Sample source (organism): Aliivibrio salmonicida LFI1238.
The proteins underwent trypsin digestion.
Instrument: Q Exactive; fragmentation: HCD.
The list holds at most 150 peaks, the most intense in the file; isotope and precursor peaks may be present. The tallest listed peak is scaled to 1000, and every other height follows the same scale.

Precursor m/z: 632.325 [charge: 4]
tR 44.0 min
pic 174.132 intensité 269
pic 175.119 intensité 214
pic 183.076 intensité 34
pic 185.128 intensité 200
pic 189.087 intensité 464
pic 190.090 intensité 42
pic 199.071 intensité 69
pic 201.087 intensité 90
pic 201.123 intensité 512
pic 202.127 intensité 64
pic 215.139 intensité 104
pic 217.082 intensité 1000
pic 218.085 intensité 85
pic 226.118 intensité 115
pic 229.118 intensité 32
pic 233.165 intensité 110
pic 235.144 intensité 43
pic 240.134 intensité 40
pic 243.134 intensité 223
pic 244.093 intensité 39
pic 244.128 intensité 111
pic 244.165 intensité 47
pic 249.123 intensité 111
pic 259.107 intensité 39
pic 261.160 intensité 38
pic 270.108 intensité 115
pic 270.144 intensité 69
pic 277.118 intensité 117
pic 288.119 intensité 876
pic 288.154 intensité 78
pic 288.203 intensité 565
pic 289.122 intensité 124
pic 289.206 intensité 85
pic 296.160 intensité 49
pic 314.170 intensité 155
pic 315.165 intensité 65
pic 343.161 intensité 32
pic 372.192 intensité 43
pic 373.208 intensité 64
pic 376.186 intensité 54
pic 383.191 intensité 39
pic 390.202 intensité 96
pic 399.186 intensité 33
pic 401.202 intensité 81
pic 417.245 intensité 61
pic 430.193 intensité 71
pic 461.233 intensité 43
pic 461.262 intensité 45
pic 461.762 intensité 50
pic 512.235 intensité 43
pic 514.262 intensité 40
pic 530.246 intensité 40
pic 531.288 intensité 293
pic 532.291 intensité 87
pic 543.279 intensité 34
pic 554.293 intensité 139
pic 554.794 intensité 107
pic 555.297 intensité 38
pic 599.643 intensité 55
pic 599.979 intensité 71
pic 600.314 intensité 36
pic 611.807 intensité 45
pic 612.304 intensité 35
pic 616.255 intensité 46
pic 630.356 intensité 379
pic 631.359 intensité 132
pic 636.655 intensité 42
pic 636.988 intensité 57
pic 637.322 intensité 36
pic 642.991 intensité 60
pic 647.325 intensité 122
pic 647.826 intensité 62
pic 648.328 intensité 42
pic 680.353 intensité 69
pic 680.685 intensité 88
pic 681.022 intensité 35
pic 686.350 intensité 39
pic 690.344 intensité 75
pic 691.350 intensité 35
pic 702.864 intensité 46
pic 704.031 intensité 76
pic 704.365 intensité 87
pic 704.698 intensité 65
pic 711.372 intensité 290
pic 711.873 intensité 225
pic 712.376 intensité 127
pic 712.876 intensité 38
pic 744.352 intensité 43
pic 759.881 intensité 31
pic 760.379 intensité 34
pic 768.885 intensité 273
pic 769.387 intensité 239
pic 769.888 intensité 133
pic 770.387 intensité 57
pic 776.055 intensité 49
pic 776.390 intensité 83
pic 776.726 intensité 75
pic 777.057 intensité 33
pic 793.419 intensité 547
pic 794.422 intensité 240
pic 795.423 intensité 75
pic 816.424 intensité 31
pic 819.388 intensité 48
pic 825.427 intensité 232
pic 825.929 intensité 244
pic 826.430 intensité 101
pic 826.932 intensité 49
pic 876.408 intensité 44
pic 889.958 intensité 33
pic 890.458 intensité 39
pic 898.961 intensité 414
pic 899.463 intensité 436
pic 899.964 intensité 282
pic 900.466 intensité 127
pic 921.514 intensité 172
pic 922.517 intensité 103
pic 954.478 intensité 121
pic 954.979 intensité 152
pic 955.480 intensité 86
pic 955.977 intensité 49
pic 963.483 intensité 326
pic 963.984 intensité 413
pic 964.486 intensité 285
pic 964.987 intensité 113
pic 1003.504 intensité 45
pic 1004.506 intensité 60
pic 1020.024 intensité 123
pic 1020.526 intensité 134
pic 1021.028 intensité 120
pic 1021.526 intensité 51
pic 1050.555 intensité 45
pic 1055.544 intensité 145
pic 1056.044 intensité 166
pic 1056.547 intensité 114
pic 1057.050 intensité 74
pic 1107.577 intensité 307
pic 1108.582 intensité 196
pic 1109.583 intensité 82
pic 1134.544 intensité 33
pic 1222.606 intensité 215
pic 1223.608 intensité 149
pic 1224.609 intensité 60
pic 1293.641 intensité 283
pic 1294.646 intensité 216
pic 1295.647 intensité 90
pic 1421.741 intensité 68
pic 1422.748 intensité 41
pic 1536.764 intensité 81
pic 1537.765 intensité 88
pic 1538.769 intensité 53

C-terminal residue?
R, arginine.

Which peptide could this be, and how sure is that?
SLSEALEFIDKADGEKYVNEIR
ID confidence: 0.99

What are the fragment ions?
y1+ = 175.119 | internal EA-H2O = 183.076 | internal AL = 185.128 | internal SE-CO = 189.087 | internal SE-CO iso1 = 190.090 | internal SE-H2O = 199.071 | internal EA = 201.087 | b2+ = 201.123 | b2+ iso1 = 202.127 | internal LE-CO = 215.139 | internal SE = 217.082 | internal SE iso1 = 218.085 | internal ID = 229.118 | internal FI-CO = 233.165 | internal LE = 243.134 | internal NE = 244.093 | internal DK = 244.128 | internal EF-CO = 249.123 | internal EF-H2O = 259.107 | internal FI = 261.160 | internal SEA-H2O = 270.108 | b3-H2O+ = 270.144 | internal EF = 277.118 | internal SEA = 288.119 | b3+ = 288.154 | y2+ = 288.203 | internal SEA iso1 = 289.122 | y2+ iso1 = 289.206 | internal EAL-H2O = 296.160 | internal EAL = 314.170 | internal DKA = 315.165 | internal VNE = 343.161 | internal LEF-H2O = 372.192 | internal FID = 376.186 | internal LEF = 390.202 | b4-H2O+ = 399.186 | internal LSEA = 401.202 | y3+ = 417.245 | internal DKAD = 430.193 | y7++ = 461.262 | y7++ iso1 = 461.762 | y4-NH3+ = 514.262 | y4+ = 531.288 | y4+ iso1 = 532.291 | y9++ = 554.293 | y9++ iso1 = 554.794 | y9++ iso2 = 555.297 | y15+++ = 599.643 | y15+++ iso1 = 599.979 | y15+++ iso2 = 600.314 | y10++ = 611.807 | y10++ iso1 = 612.304 | y5+ = 630.356 | y5+ iso1 = 631.359 | y11++ = 647.325 | y11++ iso1 = 647.826 | y11++ iso2 = 648.328 | y17+++ = 680.353 | y17+++ iso1 = 680.685 | y17+++ iso2 = 681.022 | y12-NH3++ = 702.864 | y18+++ = 704.031 | y18+++ iso1 = 704.365 | y18+++ iso2 = 704.698 | y12++ = 711.372 | y12++ iso1 = 711.873 | y12++ iso2 = 712.376 | y12++ iso3 = 712.876 | y13-H2O++ = 759.881 | y13-NH3++ = 760.379 | y13++ = 768.885 | y13++ iso1 = 769.387 | y13++ iso2 = 769.888 | y13++ iso3 = 770.387 | y20+++ = 776.055 | y6-NH3+ = 776.390 | y6+ = 793.419 | y6+ iso1 = 794.422 | y6+ iso2 = 795.423 | y14-H2O++ = 816.424 | y14++ = 825.427 | y14++ iso1 = 825.929 | y14++ iso2 = 826.430 | y14++ iso3 = 826.932 | y15-H2O++ = 889.958 | y15-H2O++ iso1 = 890.458 | y15++ = 898.961 | y15++ iso1 = 899.463 | y15++ iso2 = 899.964 | y15++ iso3 = 900.466 | y7+ = 921.514 | y7+ iso1 = 922.517 | y16-H2O++ = 954.478 | y16-H2O++ iso1 = 954.979 | y16-H2O++ iso2 = 955.480 | y16-H2O++ iso3 = 955.977 | y16++ = 963.483 | y16++ iso1 = 963.984 | y16++ iso2 = 964.486 | y16++ iso3 = 964.987 | y17++ = 1020.024 | y17++ iso1 = 1020.526 | y17++ iso2 = 1021.028 | y17++ iso3 = 1021.526 | y8+ = 1050.555 | y18++ = 1055.544 | y18++ iso1 = 1056.044 | y18++ iso2 = 1056.547 | y18++ iso3 = 1057.050 | y9+ = 1107.577 | y9+ iso1 = 1108.582 | y9+ iso2 = 1109.583 | y10+ = 1222.606 | y10+ iso1 = 1223.608 | y10+ iso2 = 1224.609 | y11+ = 1293.641 | y11+ iso1 = 1294.646 | y11+ iso2 = 1295.647 | y12+ = 1421.741 | y12+ iso1 = 1422.748 | y13+ = 1536.764 | y13+ iso1 = 1537.765 | y13+ iso2 = 1538.769

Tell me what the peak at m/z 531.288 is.
For m/z 531.288, the assignment is y4+: the last 4 residues (NEIR), charge 1+.